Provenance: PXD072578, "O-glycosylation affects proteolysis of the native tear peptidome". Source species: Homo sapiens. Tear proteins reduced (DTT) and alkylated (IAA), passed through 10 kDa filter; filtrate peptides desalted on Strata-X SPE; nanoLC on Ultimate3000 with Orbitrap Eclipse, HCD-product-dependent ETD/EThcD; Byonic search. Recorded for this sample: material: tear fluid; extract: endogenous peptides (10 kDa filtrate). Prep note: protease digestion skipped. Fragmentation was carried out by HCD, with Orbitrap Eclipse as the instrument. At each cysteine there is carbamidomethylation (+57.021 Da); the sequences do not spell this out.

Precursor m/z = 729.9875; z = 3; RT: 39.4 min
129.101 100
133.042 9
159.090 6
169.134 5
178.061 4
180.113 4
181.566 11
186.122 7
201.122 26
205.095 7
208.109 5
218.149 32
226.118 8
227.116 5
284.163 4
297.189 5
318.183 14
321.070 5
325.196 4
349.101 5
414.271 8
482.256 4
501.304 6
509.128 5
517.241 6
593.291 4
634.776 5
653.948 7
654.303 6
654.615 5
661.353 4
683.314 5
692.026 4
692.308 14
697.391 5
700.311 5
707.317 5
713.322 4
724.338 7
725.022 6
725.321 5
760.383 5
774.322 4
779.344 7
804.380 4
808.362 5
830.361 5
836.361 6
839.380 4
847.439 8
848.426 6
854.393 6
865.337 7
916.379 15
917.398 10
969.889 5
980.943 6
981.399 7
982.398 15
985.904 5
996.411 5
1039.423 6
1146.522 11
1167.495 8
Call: DLKCCMGMCGKSCVSPVKA [good]
Chemical formula: C86H150N26O28S6
Theoretical neutral mass: 2186.9437 Da
Protein: Antileukoproteinase (SLPI, P03973)
Order not shown by the fragments: D1-L2, C5-G7, M8-K11, S12-V14, P16-V17, K18-A19
What each peak is:
imm C(cam): 133.042
a2: 201.122
y2: 218.149
CMG internal: 349.101
y4: 414.271
y5: 501.304
CCMG internal: 509.128
b4: 517.241
y17+++: 653.948
y15++: 836.361
y8: 847.439
b7: 865.337
y16++: 916.379
b17++: 985.904